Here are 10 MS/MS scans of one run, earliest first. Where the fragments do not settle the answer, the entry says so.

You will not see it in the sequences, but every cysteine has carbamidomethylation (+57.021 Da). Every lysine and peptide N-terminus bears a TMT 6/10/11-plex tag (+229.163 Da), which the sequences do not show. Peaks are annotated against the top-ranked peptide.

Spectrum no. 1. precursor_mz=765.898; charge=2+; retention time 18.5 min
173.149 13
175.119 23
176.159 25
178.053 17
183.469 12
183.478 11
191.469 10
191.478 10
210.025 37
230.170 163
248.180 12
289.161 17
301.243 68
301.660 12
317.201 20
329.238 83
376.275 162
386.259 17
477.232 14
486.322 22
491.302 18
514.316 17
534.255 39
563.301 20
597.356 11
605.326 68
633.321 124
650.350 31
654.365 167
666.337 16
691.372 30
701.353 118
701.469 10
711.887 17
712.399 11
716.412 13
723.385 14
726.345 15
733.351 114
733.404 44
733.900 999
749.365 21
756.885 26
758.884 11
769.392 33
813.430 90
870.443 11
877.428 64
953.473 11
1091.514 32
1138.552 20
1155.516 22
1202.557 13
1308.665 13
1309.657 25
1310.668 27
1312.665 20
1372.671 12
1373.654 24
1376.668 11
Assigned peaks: y1 +K = 376.275; y2 +D = 491.302; y3 +Y = 654.365; y4 +N[Deamidated] = 769.392; y5 +T = 870.443; y8 +GQM[Oxidation] = 1202.557; b1 +V = 329.238; b2 +G = 386.259; b3 +Q = 514.316; b6 +M[Oxidation]TN[Deamidated] = 877.428; b8 +YD = 1155.516; y6-CH4SO = 953.473; y8-CH4SO = 1138.552; b4-CH4SO = 597.356; b6-CH4SO = 813.430; b8-CH4SO = 1091.514; a1 = 301.243; a3 = 486.322; precursor-CH4SO²⁺ = 733.900; precursor-H2O²⁺ = 756.885; whole tag = 230.170
Candidates:
#1 VGQM[Oxidation]TN[Deamidated]YDK (confidence 99%)
Modifications: oxidation on M4 and deamidation on N6
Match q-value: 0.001
Source protein: DNA-directed RNA polymerase subunit alpha (rpoA, A0A6P1ZEJ3)

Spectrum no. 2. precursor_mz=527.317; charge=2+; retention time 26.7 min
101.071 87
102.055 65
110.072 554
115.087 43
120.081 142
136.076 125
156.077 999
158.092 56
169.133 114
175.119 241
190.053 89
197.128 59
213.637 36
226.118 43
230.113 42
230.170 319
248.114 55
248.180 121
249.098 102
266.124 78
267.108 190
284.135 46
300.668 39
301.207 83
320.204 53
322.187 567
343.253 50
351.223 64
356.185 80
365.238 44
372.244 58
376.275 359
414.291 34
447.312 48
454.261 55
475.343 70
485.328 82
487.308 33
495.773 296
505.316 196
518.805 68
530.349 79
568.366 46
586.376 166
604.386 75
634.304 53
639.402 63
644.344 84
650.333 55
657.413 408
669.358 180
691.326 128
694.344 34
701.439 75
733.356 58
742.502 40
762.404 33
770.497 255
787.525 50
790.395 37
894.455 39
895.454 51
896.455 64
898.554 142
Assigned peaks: y1 +H = 156.077; y2 +Q = 284.135; b1 +A = 301.207; b2 +A = 372.244; b3 +L = 485.328; b4 +T = 586.376; b5 +A = 657.413; b6 +L = 770.497; b7 +Q = 898.554; y2-H2O = 266.124; y2-NH3 = 267.108; y4-NH3²⁺ = 226.118; b4-H2O = 568.366; b5-H2O = 639.402; a6 = 742.502; precursor-NH3²⁺ = 518.805; Q immonium = 101.071; H immonium = 110.072; whole tag = 230.170
Candidates:
#1 AALTALQH (confidence 99%)
Modifications: only the fixed ones
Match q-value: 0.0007
Source protein: Shikimate dehydrogenase (NADP(+)) (aroE, A0ABX6NK50)

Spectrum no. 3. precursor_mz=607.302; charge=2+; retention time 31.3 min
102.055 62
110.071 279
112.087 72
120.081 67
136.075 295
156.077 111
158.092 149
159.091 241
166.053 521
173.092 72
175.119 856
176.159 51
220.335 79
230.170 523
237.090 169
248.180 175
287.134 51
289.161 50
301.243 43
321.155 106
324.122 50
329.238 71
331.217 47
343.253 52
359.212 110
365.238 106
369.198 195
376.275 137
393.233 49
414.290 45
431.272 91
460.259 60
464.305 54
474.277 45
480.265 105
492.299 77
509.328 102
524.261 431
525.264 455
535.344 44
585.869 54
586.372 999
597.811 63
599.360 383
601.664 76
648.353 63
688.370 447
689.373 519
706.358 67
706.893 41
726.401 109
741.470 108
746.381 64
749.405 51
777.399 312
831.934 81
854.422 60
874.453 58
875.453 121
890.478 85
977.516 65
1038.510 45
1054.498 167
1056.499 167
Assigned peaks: y1 +M[Oxidation] = 166.053; y2 +A = 237.090; y3 +S = 324.122; b1 +Y = 393.233; b2 +S = 480.265; b4 +PA = 648.353; b5 +E = 777.399; b6 +I = 890.478; b7 +S = 977.516; y2-CH4SO = 173.092; a1 = 365.238; a5 = 749.405; E immonium = 102.055; Y immonium = 136.075; whole tag = 230.170
Candidates:
#1 YSPAEISAM[Oxidation] (confidence 99%)
Modifications: oxidation on M9
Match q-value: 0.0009
Source protein: Chaperone protein DnaK (dnaK, A0A6P1ZEN0)

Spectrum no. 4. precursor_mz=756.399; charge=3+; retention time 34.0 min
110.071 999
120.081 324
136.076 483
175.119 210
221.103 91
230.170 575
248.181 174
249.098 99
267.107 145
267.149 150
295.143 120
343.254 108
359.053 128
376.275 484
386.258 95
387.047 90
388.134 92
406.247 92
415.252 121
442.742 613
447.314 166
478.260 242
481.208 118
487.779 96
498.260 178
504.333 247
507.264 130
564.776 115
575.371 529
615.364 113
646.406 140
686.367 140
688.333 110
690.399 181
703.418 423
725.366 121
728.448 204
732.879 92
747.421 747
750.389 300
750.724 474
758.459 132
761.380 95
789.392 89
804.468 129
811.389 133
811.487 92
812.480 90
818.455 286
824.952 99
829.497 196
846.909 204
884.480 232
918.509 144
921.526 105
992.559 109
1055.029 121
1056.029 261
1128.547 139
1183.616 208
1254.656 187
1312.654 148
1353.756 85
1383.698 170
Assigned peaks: y2 +KA = 447.314; y3 +Q = 575.371; y4 +A = 646.406; y6 +GD = 818.455; y7²⁺ +H = 478.260; b2 +GV = 386.258; b6 = 758.459; b7 +Y = 921.526; b9 +FD = 1183.616; b10 +E = 1312.654; b11²⁺ +H = 725.366; b13²⁺ +GD = 811.389; b14²⁺ +A = 846.909; precursor-H2O³⁺ = 750.389; precursor-NH3³⁺ = 750.724; H immonium = 110.071; F immonium = 120.081; Y immonium = 136.076; whole tag = 230.170
Candidates:
#1 GVTGLTYFDEHGDAQKA (confidence 99%)
Modifications: only the fixed ones
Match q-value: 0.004

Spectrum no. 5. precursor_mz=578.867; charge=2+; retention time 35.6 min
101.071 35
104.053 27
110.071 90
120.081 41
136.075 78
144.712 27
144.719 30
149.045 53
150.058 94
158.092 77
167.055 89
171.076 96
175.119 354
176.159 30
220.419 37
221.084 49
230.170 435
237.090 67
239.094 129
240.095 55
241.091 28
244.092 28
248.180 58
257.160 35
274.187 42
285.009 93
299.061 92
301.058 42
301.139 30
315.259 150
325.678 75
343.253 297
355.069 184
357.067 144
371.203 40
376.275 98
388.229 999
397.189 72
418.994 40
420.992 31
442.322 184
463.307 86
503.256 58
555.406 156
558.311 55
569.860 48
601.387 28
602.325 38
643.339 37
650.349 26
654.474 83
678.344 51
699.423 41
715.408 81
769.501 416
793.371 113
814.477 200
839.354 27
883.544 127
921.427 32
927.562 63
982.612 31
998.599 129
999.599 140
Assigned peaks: y1 +R = 175.119; y2 +V = 274.187; y4 +GG = 388.229; y5 +N[Deamidated] = 503.256; y6 +V = 602.325; y7 +I = 715.408; y8 +V = 814.477; b1 +I = 343.253; b2 +V = 442.322; b3 +I = 555.406; b4 +V = 654.474; b5 +N[Deamidated] = 769.501; b7 +GG = 883.544; b8 +V = 982.612; y1-NH3 = 158.092; y2-NH3 = 257.160; y4-NH3 = 371.203; a1 = 315.259; precursor-H2O²⁺ = 569.860; whole tag = 230.170
Candidates:
#1 IVIVN[Deamidated]GGVR (confidence 99%)
Modifications: deamidation on N5
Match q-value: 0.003
Source protein: Sulfurtransferase-like selenium metabolism protein YedF (yedF, A0ABX6NBY2)

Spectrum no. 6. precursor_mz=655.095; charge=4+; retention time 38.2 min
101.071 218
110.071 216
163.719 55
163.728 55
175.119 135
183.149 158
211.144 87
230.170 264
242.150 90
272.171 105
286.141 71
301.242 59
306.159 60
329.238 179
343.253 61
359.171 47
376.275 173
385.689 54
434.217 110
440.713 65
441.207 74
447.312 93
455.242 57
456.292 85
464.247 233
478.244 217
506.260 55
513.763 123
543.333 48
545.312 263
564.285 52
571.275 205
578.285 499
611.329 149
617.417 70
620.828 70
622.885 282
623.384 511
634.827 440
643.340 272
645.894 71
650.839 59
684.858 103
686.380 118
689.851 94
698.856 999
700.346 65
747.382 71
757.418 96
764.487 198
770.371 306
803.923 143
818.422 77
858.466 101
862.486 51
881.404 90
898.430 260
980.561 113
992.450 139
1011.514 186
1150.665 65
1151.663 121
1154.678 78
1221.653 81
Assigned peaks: y1 +R = 175.119; y2 +M = 306.159; y3 +Q = 434.217; y4 +H = 571.275; y4²⁺ = 286.141; y6 +AQ = 770.371; y6²⁺ = 385.689; y7 +Q = 898.430; y8 +L = 1011.514; y8²⁺ = 506.260; y10 +PL = 1221.653; y10²⁺ = 611.329; b3 +AIE = 543.333; b5 +W[Dioxidation]G = 818.422; b6²⁺ +H = 478.244; b7²⁺ +A = 513.763; b8²⁺ +E = 578.285; b9²⁺ +L = 634.827; b10²⁺ +Q = 698.856; b11²⁺ +P = 747.382; b12²⁺ +L = 803.923; y7-NH3 = 881.404; y7-NH3²⁺ = 441.207; b10-H2O²⁺ = 689.851; precursor-NH3⁴⁺ = 650.839; int PL-CO = 183.149; int PL = 211.144; int LQ = 242.150; Q immonium = 101.071; H immonium = 110.071; whole tag = 230.170
Candidates:
#1 AIEW[Dioxidation]GHAELQPLLQAQHQMR (confidence 85%)
#2 something unlisted (confidence 15%)
Modifications: dioxidation on W4
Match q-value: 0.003
Source protein: Polyribonucleotide nucleotidyltransferase (pnp, A0ABX6NLN8)

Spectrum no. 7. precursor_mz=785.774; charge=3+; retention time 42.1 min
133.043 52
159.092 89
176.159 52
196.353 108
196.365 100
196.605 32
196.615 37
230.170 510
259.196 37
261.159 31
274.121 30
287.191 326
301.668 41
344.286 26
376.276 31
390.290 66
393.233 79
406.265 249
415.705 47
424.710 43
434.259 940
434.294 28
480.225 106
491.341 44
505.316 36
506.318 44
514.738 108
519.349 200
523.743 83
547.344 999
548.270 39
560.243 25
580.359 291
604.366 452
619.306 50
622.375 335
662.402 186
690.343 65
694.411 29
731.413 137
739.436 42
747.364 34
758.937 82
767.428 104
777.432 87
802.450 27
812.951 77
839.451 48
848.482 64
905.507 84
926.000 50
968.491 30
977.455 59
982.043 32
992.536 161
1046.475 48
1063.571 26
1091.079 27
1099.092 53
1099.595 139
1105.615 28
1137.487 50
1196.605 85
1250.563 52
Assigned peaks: y1 +K = 376.276; y2 +E = 505.316; y4 +PE = 731.413; y5 +A = 802.450; y6²⁺ +K = 580.359; y8²⁺ +ID = 694.411; y9²⁺ +E = 758.937; y13²⁺ = 982.043; b1 +Y = 393.233; b2 +I = 506.318; b5 +AFD = 839.451; b6 +E = 968.491; b8 +ID = 1196.605; b9²⁺ +K = 777.432; b10²⁺ +A = 812.951; b12²⁺ +PE = 926.000; b7-H2O = 1063.571; whole tag = 230.170
Candidates:
#1 YIAFDEIDKAPEEK (confidence 99%)
Modifications: only the fixed ones
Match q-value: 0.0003
Source protein: Elongation factor Tu (tuf, A0ABX6NCX7)

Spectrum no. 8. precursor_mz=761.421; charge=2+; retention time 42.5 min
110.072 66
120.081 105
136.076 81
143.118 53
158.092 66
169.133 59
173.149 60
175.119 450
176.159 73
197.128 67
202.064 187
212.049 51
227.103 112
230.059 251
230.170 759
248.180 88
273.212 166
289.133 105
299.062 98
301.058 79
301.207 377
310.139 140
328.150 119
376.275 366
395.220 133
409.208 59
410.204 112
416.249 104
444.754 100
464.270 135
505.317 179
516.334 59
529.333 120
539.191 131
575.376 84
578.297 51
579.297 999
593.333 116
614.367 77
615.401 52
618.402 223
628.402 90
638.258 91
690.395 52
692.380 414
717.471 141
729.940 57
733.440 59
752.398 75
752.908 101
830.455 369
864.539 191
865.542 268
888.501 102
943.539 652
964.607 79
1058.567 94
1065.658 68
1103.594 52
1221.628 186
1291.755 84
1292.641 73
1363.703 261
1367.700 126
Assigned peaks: y1 +R = 175.119; y7 = 830.455; y8 +I = 943.539; y9 +D = 1058.567; y10 +Y = 1221.628; b1 +A = 301.207; b2 +Y = 464.270; b3 +D = 579.297; b4 +I = 692.380; b6 +PV = 888.501; b8 +SQ = 1103.594; y1-NH3 = 158.092; y2-NH3 = 289.133; a1 = 273.212; precursor-NH3²⁺ = 752.908; int PV-CO = 169.133; int PV = 197.128; Y immonium = 136.076; whole tag = 230.170
Candidates:
#1 AYDIPVSQIMR (confidence 99%)
Modifications: only the fixed ones
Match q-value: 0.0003

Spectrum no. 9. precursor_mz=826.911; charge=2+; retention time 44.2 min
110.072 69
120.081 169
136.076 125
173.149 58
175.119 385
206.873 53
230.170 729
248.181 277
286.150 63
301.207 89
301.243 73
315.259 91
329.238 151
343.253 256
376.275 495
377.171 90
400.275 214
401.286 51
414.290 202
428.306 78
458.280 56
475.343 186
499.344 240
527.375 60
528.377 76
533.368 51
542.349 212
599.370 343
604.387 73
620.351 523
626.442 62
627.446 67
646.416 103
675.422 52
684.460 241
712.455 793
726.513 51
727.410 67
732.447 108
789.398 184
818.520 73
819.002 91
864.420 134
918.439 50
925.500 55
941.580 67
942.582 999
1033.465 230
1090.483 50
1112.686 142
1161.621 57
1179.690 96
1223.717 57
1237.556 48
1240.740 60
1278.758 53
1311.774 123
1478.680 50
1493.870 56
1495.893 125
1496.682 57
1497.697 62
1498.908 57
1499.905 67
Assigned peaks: y1 +R = 175.119; y5 = 620.351; y7 +ED = 864.420; b5 = 789.398; b6 +E = 918.439; b7 +D = 1033.465; b8 +G = 1090.483; b9 +F = 1237.556; y2-NH3 = 286.150; F immonium = 120.081; whole tag = 230.170
Candidates:
#1 S[Dehydrated]FEVDEDGFLQR (confidence 35%)
#2 SFEVD[Dehydrated]EDGFLQR (confidence 30%)
#3 SFE[Dehydrated]VDEDGFLQR (confidence 20%)
Source protein: Sulfite reductase (tusE, A0A6P1ZFL0)

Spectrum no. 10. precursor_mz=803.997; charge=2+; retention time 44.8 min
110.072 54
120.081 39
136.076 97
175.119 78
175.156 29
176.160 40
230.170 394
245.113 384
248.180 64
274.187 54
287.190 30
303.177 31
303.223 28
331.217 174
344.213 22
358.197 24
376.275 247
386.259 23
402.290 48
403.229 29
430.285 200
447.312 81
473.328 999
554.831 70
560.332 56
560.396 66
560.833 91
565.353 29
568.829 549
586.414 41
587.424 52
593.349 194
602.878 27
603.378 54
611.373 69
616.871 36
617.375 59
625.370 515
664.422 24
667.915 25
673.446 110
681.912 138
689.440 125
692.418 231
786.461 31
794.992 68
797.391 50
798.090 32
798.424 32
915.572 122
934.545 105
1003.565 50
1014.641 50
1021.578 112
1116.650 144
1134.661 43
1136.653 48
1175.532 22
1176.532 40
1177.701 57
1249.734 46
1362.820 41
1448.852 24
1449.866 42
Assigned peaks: y1 +K = 376.275; y2 +P = 473.328; y3 +I = 586.414; y4 +S = 673.446; y6 +IE = 915.572; y7 +V = 1014.641; y8 +Y = 1177.701; b1 +T = 331.217; b2 +V = 430.285; b3 +Y = 593.349; b4 +V = 692.418; b6 +IE = 934.545; b7 +S = 1021.578; b8 +I = 1134.661; b7-H2O = 1003.565; b8-H2O = 1116.650; a1 = 303.223; a2 = 402.290; a3 = 565.353; a4 = 664.422; precursor-H2O²⁺ = 794.992; Y immonium = 136.076; whole tag = 230.170
Candidates:
#1 TVYVIESIPK (confidence 99%)
Modifications: only the fixed ones
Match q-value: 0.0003

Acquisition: The specimen is from Oceanidesulfovibrio marinus. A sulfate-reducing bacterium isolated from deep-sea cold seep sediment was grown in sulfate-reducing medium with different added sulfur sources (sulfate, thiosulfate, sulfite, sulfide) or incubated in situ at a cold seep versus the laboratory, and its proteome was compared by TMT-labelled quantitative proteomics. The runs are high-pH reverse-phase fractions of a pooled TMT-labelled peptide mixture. Proteins were proteolysed with trypsin. Acquisition details: instrument Q Exactive Plus, fragmentation HCD.